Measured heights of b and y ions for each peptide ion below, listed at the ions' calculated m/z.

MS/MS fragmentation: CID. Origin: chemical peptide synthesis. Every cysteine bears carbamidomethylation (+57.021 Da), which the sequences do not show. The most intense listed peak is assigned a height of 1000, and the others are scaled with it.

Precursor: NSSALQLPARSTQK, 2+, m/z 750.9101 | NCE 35
275.171/10 [y2]
289.114/8 [b3]
360.151/34 [b4]
376.219/12 [y3]
394.225/4 [y7 2+]
463.251/31 [y4]
473.235/61 [b5]
514.796/13 [y9 2+]
519.788/2 [b10 2+]
563.304/5 [b11 2+]
571.338/58 [y10 2+]
601.294/63 [b6]
606.857/54 [y11 2+]
613.828/9 [b12 2+]
619.352/43 [y5]
650.373/129 [y12 2+]
677.857/9 [b13 2+]
690.389/29 [y6]
714.378/130 [b7]
787.442/1000 [y7]
811.431/5 [b8]
882.468/53 [b9]
900.526/391 [y8]
1028.585/257 [y9]
1038.569/52 [b10]
1125.601/30 [b11]
1141.669/102 [y10]
1212.706/33 [y11]
1226.649/71 [b12]
1299.738/14 [y12]
1354.707/63 [b13]
1386.770/1 [y13]

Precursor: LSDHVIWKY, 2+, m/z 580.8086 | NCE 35
182.081/117 [y1]
201.123/16 [b2]
227.108/22 [b4 2+]
305.173/3 [y4 2+]
310.176/211 [y2]
316.150/57 [b3]
333.184/3 [b6 2+]
423.237/157 [y6 2+]
426.224/31 [b7 2+]
453.209/77 [b4]
480.751/287 [y7 2+]
490.272/569 [b8 2+]
496.255/265 [y3]
524.267/286 [y8 2+]
552.278/495 [b5]
609.340/198 [y4]
665.362/716 [b6]
708.408/99 [y5]
845.467/88 [y6]
851.441/1000 [b7]
960.494/81 [y7]
979.536/199 [b8]
1047.526/32 [y8]

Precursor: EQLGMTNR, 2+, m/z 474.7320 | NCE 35
175.119/25 [y1]
258.108/66 [b2]
261.129/5 [y4 2+]
289.162/118 [y2]
346.181/184 [y6 2+]
371.193/33 [b3]
390.210/1000 [y3]
410.211/373 [y7 2+]
428.214/6 [b4]
521.250/135 [y4]
559.254/18 [b5]
578.271/524 [y5]
660.302/4 [b6]
691.356/293 [y6]
774.345/3 [b7]
819.414/2 [y7]

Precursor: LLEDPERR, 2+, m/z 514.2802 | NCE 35
175.119/151 [y1]
227.175/155 [b2]
279.161/1000 [y4 2+]
331.220/342 [y2]
336.675/164 [y5 2+]
356.218/27 [b3]
401.196/96 [y6 2+]
427.224/4 [b7 2+]
457.738/44 [y7 2+]
460.263/12 [y3]
471.245/340 [b4]
557.315/500 [y4]
568.298/11 [b5]
672.342/24 [y5]
697.340/287 [b6]
801.385/21 [y6]
853.441/75 [b7]
914.469/2 [y7]

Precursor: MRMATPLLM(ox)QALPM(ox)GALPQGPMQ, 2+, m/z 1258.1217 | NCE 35
375.170/15 [y3]
419.189/4 [b3]
432.191/62 [y4]
490.226/15 [b4]
560.250/5 [y5]
591.274/104 [b5]
657.302/677 [y6]
687.359/1 [b12 2+]
688.327/2 [b6]
770.387/130 [y7]
801.411/36 [b7]
809.403/2 [b14 2+]
841.424/7 [y8]
873.432/2 [b16 2+]
898.445/32 [y9]
914.495/93 [b8]
929.974/26 [b17 2+]
978.501/6 [b18 2+]
1042.530/31 [b19 2+]
1045.480/26 [y10]
1061.530/91 [b9]
1071.041/16 [b20 2+]
1119.567/15 [b21 2+]
1142.533/927 [y11]
1185.087/168 [b22 2+]
1189.589/85 [b10]
1192.601/25 [y22 2+]
1260.626/4 [b11]
1326.654/36 [y13]
1373.710/1000 [b12]
1454.713/28 [y14]
1470.763/15 [b13]
1601.748/34 [y15]
1617.798/32 [b14]
1674.820/15 [b15]
1714.833/23 [y16]
1745.857/90 [b16]
1827.917/3 [y17]
1858.941/598 [b17]
1924.969/76 [y18]
1955.994/5 [b18]

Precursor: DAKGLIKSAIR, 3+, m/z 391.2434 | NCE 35
158.087/10 [b3 2+]
175.119/68 [y1]
180.124/8 [y3 2+]
187.071/44 [b2]
223.640/58 [y4 2+]
243.140/5 [b5 2+]
288.203/267 [y2]
299.682/10 [b6 2+]
315.166/13 [b3]
344.229/44 [y6 2+]
359.240/276 [y3]
363.729/28 [b7 2+]
372.188/29 [b4]
407.245/38 [b8 2+]
429.282/423 [y8 2+]
442.764/14 [b9 2+]
446.272/1000 [y4]
485.272/211 [b5]
493.329/449 [y9 2+]
499.306/21 [b10 2+]
528.848/62 [y10 2+]
574.367/126 [y5]
598.356/341 [b6]
687.451/8 [y6]
726.451/34 [b7]
800.535/2 [y7]
813.483/1 [b8]
857.557/6 [y8]
884.520/1 [b9]

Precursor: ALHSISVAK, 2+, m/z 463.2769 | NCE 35
147.113/11 [y1]
185.128/19 [b2]
205.113/1 [b4 2+]
218.150/16 [y2]
259.171/1 [y5 2+]
305.171/6 [b6 2+]
317.218/8 [y3]
322.187/115 [b3]
371.216/1000 [y7 2+]
390.224/1 [b8 2+]
404.250/30 [y4]
409.219/24 [b4]
427.758/45 [y8 2+]
517.334/43 [y5]
522.303/9 [b5]
604.366/230 [y6]
609.336/7 [b6]
708.404/7 [b7]
741.425/104 [y7]
779.441/33 [b8]
854.509/1 [y8]

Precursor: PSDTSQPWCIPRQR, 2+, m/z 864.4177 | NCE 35
300.119/13 [b3]
303.178/11 [y2]
401.167/19 [b4]
459.279/2 [y3]
488.199/5 [b5]
508.266/2 [y7 2+]
556.331/99 [y4]
556.793/99 [y8 2+]
616.257/31 [b6]
620.822/19 [y9 2+]
664.338/33 [y10 2+]
669.415/43 [y5]
713.310/7 [b7]
713.333/7 [b12 2+]
714.862/1000 [y11 2+]
772.375/81 [y12 2+]
815.891/28 [y13 2+]
829.446/30 [y6]
899.389/7 [b8]
1015.525/9 [y7]
1059.420/9 [b9]
1112.578/60 [y8]
1172.504/21 [b10]
1240.637/2 [y9]
1269.557/1 [b11]
1327.669/1 [y10]
1425.658/12 [b12]
1428.716/1 [y11]
1553.717/30 [b13]
1630.775/1 [y13]

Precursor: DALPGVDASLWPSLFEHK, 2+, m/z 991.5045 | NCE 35
284.172/9 [y2]
300.155/6 [b3]
397.208/7 [b4]
413.214/18 [y3]
454.230/11 [b5]
553.298/51 [b6]
560.283/63 [y4]
578.811/2 [y9 2+]
622.327/51 [y10 2+]
657.846/9 [y11 2+]
668.325/26 [b7]
673.367/23 [y5]
739.362/42 [b8]
760.399/48 [y6]
793.404/10 [y14 2+]
826.394/147 [b9]
857.452/1000 [y7]
898.473/277 [y16 2+]
933.991/98 [y17 2+]
939.478/116 [b10]
1043.531/527 [y8]
1125.557/283 [b11]
1156.615/130 [y9]
1222.610/14 [b12]
1243.647/199 [y10]
1309.642/8 [b13]
1314.684/234 [y11]
1422.726/20 [b14]
1429.711/251 [y12]
1528.779/20 [y13]
1569.795/31 [b15]
1585.801/35 [y14]
1682.854/164 [y15]
1698.837/14 [b16]
1795.938/1 [y16]
1835.896/10 [b17]

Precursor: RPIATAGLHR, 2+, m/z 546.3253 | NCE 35
175.119/260 [y1]
254.161/21 [b2]
270.169/1 [b5 2+]
277.164/9 [y5 2+]
305.687/11 [b6 2+]
312.178/36 [y2]
334.198/5 [b7 2+]
363.206/14 [y7 2+]
367.245/20 [b3]
390.740/25 [b8 2+]
419.748/8 [y8 2+]
425.262/18 [y3]
438.282/22 [b4]
459.269/231 [b9 2+]
468.275/271 [y9 2+]
482.283/46 [y4]
553.320/30 [y5]
610.367/34 [b6]
654.368/66 [y6]
667.389/58 [b7]
725.405/145 [y7]
780.473/309 [b8]
838.489/97 [y8]
917.532/924 [b9]
935.542/1000 [y9]

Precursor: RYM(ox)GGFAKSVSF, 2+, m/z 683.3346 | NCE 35
253.118/245 [y2]
320.172/59 [b2]
352.187/18 [y3]
364.663/10 [b6 2+]
393.213/5 [y7 2+]
400.181/32 [b7 2+]
439.219/46 [y4]
450.235/51 [y9 2+]
464.229/93 [b8 2+]
467.207/174 [b3]
507.745/506 [b9 2+]
524.229/55 [b4]
557.279/646 [b10 2+]
567.314/147 [y5]
581.250/86 [b5]
600.795/472 [b11 2+]
605.284/12 [y11 2+]
638.351/97 [y6]
728.318/338 [b6]
785.419/9 [y7]
799.356/1000 [b7]
842.441/5 [y8]
899.462/90 [y9]
927.451/598 [b8]
1014.483/105 [b9]
1046.498/46 [y10]
1113.551/138 [b10]
1200.583/24 [b11]
1209.561/13 [y11]

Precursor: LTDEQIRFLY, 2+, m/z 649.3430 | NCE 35
182.081/3 [y1]
215.139/19 [b2]
295.165/51 [y2]
330.166/13 [b3]
428.730/9 [b7 2+]
442.234/55 [y3]
459.209/29 [b4]
502.264/285 [b8 2+]
542.277/9 [y8 2+]
558.806/1000 [b9 2+]
587.267/58 [b5]
592.801/17 [y9 2+]
598.335/301 [y4]
700.351/130 [b6]
711.419/122 [y5]
839.477/75 [y6]
856.452/200 [b7]
968.520/28 [y7]
1003.521/253 [b8]
1083.547/119 [y8]
1116.605/240 [b9]
1184.595/6 [y9]

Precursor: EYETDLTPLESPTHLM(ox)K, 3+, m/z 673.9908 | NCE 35
293.113/11 [b2]
294.148/10 [y2]
371.699/18 [y6 2+]
407.232/1 [y3]
415.215/69 [y7 2+]
422.156/12 [b3]
479.737/10 [y8 2+]
523.203/4 [b4]
536.279/13 [y9 2+]
544.291/6 [y4]
584.805/384 [y10 2+]
635.329/1000 [y11 2+]
638.230/13 [b5]
691.871/601 [y12 2+]
742.392/6 [y6]
749.385/794 [y13 2+]
751.314/15 [b6]
799.908/919 [y14 2+]
829.424/11 [y7]
852.362/6 [b7]
864.430/294 [y15 2+]
958.466/5 [y8]
1168.603/5 [y10]
1191.542/2 [b10]
1269.651/1 [y11]

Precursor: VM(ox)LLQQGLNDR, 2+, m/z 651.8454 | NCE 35
247.111/271 [b2]
290.146/82 [y2]
351.680/2 [y6 2+]
360.195/492 [b3]
404.189/324 [y3]
415.709/4 [y7 2+]
473.279/339 [b4]
517.273/98 [y4]
528.793/140 [y9 2+]
574.294/693 [y5]
601.338/256 [b5]
602.311/271 [y10 2+]
702.353/604 [y6]
729.396/304 [b6]
786.418/42 [b7]
830.411/1000 [y7]
899.502/163 [b8]
943.496/469 [y8]
1013.545/71 [b9]
1056.580/846 [y9]
1128.572/72 [b10]
1203.615/2 [y10]